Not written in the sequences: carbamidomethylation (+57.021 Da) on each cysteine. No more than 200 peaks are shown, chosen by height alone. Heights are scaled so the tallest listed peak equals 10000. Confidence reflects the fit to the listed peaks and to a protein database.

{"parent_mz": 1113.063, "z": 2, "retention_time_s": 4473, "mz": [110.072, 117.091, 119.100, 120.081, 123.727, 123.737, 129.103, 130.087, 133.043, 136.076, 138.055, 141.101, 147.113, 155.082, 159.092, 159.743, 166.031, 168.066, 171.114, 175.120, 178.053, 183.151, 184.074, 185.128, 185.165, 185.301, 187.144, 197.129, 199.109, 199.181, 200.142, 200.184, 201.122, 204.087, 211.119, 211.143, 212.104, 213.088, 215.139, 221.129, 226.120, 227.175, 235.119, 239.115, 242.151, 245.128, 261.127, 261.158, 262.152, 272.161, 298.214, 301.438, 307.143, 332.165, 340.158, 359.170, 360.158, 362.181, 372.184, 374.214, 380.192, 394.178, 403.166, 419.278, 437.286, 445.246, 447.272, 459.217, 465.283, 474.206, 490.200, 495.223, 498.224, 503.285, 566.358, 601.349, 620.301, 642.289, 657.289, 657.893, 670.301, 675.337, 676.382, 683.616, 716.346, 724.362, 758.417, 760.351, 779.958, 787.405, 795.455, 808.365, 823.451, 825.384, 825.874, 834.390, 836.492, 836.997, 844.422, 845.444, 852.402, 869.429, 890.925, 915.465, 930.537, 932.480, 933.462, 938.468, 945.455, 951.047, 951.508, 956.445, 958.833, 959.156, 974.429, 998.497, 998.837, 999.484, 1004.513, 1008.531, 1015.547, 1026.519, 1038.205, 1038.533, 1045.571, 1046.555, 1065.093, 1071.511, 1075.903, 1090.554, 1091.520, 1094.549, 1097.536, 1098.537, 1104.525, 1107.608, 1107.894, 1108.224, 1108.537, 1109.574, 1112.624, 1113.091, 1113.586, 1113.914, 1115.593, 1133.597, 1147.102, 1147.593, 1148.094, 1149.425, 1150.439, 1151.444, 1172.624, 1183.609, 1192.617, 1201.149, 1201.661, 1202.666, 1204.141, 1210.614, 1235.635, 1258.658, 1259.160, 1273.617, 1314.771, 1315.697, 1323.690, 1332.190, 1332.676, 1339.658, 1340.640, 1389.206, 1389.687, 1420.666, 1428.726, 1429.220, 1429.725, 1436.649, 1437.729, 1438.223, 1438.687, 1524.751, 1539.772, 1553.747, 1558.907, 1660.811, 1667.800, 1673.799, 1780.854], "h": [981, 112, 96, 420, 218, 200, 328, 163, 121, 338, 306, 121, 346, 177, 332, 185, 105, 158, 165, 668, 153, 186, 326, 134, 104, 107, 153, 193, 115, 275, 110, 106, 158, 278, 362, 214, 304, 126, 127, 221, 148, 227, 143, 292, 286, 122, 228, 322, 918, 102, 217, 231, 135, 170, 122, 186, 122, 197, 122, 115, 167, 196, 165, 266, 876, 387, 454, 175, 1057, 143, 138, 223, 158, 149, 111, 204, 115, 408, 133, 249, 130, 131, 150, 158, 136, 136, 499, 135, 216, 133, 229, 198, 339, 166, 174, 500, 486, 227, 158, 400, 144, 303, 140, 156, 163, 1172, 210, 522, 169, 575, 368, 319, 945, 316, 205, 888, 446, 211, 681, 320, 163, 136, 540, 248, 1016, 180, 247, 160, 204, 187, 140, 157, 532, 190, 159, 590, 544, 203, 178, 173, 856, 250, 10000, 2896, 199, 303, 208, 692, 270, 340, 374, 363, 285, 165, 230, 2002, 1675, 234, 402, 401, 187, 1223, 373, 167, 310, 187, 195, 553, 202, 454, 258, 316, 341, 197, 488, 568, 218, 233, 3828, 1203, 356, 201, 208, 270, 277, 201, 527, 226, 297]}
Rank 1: LALM[+15.9949]LNDVELVENIFTSCK - 0.90
Molecular formula: C97H161N23O32S2
Calculated mass: 2224.1119 Da
Matched intensity: 11%
Cleavages seen: 15 of 18
Protein match: 26S proteasome non-ATPase regulatory subunit 2 (psmd2, Q6PHK7)
Residues: 258-276
What each peak is:
  120.081 imm. F
  129.103 y1-H2O
  130.087 y1-NH3
  133.043 imm. C(cam)
  147.113 y1
  185.128 b2
  298.214 b3
  307.143 y2
  394.178 y3
  445.246 b4
  495.223 y4
  642.289 y5
  787.405 b7
  825.384 y14-H2O^2
  825.874 y14-NH3^2
  834.390 y14^2
  852.402 y7-NH3
  869.429 y7
  998.497 b9-NH3
  1097.536 y9
  1098.537 y9 iso1
  1192.617 y10-H2O
  1210.614 y10
  1339.658 y11
  1553.747 y13
  1667.800 y14
  1780.854 y15

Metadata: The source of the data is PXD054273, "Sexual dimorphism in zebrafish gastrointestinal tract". The biological source of the sample is Danio rerio. The sample: material: gastrointestinal tract. The proteins underwent trypsin digestion. Fragmentation by HCD; spectra measured on Q Exactive HF.